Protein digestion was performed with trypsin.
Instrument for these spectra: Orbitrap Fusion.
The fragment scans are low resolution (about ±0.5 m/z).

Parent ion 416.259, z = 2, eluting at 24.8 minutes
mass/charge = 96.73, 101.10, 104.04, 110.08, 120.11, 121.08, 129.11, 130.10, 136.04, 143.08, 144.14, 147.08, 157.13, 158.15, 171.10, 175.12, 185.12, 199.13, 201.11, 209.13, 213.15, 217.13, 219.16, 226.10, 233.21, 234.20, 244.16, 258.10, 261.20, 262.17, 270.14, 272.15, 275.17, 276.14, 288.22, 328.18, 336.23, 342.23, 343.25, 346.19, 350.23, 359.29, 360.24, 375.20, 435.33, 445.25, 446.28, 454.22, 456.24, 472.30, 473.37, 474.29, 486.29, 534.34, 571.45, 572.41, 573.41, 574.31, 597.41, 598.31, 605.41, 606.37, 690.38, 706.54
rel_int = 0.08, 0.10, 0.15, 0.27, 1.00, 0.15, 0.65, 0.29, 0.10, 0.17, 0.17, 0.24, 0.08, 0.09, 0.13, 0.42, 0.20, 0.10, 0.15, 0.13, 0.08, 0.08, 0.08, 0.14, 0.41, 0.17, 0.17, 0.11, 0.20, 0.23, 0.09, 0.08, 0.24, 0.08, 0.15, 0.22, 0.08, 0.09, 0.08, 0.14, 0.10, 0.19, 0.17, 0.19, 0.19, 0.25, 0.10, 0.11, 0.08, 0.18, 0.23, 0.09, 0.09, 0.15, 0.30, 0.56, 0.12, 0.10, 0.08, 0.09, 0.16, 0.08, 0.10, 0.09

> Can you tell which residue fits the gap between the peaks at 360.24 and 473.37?
The step is 113.13; leucine or isoleucine (L/I) has residue mass 113.08 and matches it.

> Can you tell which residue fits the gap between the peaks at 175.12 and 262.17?
Measured gap 87.05 versus residue mass 87.03: a match to serine (S).

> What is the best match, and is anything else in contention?
FLVLPSR
Estimated confidence: near certain

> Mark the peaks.
157.13 y1-18; 158.15 y1-17; 175.12 y1; 233.21 a2; 244.16 y2-18 or b2-17; 261.20 b2; 262.17 y2; 342.23 b3-18 or y3-17; 359.29 y3; 360.24 b3; 472.30 y4; 473.37 b4; 474.29 b4 iso1; 571.45 y5